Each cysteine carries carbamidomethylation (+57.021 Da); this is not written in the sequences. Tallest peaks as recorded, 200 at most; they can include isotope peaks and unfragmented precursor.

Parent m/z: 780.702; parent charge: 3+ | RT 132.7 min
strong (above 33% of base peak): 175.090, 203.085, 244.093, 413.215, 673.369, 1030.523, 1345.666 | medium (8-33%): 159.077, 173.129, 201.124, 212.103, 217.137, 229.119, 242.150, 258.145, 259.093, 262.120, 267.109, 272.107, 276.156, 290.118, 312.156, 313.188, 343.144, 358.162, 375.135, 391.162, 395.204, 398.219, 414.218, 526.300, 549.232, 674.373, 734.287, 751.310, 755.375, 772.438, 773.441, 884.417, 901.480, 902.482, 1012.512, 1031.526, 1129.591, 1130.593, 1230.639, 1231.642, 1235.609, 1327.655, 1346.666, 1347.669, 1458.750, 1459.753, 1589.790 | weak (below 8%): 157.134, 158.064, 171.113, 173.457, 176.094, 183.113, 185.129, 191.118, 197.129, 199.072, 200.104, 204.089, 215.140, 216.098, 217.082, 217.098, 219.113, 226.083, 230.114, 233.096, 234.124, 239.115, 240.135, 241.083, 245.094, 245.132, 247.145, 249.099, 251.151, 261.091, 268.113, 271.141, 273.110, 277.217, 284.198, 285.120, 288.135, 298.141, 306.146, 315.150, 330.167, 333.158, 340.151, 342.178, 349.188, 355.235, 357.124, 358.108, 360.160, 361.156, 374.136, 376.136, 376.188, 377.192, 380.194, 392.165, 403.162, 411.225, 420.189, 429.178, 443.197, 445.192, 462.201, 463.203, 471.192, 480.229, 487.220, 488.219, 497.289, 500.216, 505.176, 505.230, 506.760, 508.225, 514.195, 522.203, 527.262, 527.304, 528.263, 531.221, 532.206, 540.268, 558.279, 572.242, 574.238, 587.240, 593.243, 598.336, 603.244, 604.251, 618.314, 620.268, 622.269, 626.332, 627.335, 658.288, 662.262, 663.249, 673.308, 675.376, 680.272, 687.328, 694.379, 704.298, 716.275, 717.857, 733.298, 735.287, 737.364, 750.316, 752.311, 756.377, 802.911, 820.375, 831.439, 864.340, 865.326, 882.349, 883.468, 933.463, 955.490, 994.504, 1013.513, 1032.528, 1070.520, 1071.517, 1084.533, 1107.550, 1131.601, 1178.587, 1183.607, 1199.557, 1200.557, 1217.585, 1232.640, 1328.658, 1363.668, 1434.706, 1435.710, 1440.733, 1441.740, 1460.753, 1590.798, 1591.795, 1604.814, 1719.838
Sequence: MASAFNEMLDTVEEVFIHEK
Reliability: 99%
Elemental formula: C103H158N24O34S2
Calculated monoisotopic mass: 2339.0814 Da
Cleavages seen: 17 of 19
From protein: histidine kinase (HMPREF0397_0230, D5RAJ5)
Residues: 209-228
Neutral mass: 2339.084 Da
Ions assigned: y2 (276.156), y3 (413.215), y4 (526.300), y5 (673.369), y6 (772.438), y7 (901.480), y8 (1030.523), y9 (1129.591), y10 (1230.639), y11 (1345.666), y12 (1458.750), y13 (1589.790), b2 (203.085), b3 (290.118), b4 (361.156), b5 (508.225), b6 (622.269), b7 (751.310), b8 (882.349), y2-H2O (258.145), y3-H2O (395.204), y7-H2O (883.468), y8-H2O (1012.512), y8-H2O++ (506.760), y11-H2O (1327.655), y12-H2O (1440.733), b3-H2O (272.107), b4-H2O (343.144), b7-H2O (733.298), b7-NH3 (734.287), b8-H2O (864.340), b8-NH3 (865.326), a2 (175.090), a3 (262.120), a4 (333.158), a5 (480.229), internal AS (159.077), internal TV-CO (173.129), internal TV-H2O (183.113), internal AF-CO (191.118), internal DT-H2O (199.072), internal TV (201.124), internal ASA-H2O (212.103), internal NE-CO (216.098), internal DT (217.082), internal ML-CO (217.137), internal AF (219.113), internal NE-H2O (226.083), internal LD (229.119), internal ASA (230.114), internal EM-CO (233.096), internal HE-CO (239.115), internal EE-H2O (241.083), internal NE (244.093), internal ML (245.132), internal VF (247.145), internal HE-H2O (249.099), internal IH (251.151), internal EE (259.093), internal EM (261.091), internal HE (267.109), internal SAF-H2O (288.135), internal SAF (306.146), internal LDT-H2O (312.156), internal LDT (330.167), internal VEE-H2O (340.151), internal NEM-H2O (357.124), internal VEE (358.162), internal MLD (360.160), internal NEM (375.135), internal EVF (376.188), internal IHE (380.194), internal FNE (391.162), internal FIH (398.219), internal SAFN (420.189), internal DTVE (445.192), internal AFNE (462.201), internal NEML (488.219), internal VFIH (497.289), internal EEVF (505.230), internal FNEM (522.203), internal FIHE (527.262), a2 iso1 (176.094), b2 iso1 (204.089), internal NE iso1 (245.094), internal HE iso1 (268.113), b3-H2O iso1 (273.110), internal NEM iso1 (376.136), internal FNE iso1 (392.165), y3 iso1 (414.218), internal AFNE iso1 (463.203), y4 iso1 (527.304), internal FIHE iso1 (528.263), y5 iso1 (674.373), y5 iso2 (675.376), b7-NH3 iso1 (735.287), b7 iso1 (752.311), y6 iso1 (773.441), y7 iso1 (902.482), y8-H2O iso1 (1013.513), y8 iso1 (1031.526), y8 iso2 (1032.528), y9 iso1 (1130.593), y9 iso2 (1131.601), y10 iso1 (1231.642), y10 iso2 (1232.640), y11-H2O iso1 (1328.658), y11 iso1 (1346.666), y11 iso2 (1347.669), y12-H2O iso1 (1441.740), y12 iso1 (1459.753), y12 iso2 (1460.753), y13 iso1 (1590.798), y13 iso2 (1591.795)

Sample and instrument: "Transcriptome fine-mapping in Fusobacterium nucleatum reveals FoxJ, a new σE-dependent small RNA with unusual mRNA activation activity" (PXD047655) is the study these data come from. The sample originates from Fusobacterium nucleatum subsp. nucleatum ATCC 23726. The sample: strain: ATCC 23726; material: cells; genome: NZ_CP028109.1. Proteolysis: trypsin. Setup: Orbitrap Fusion, HCD.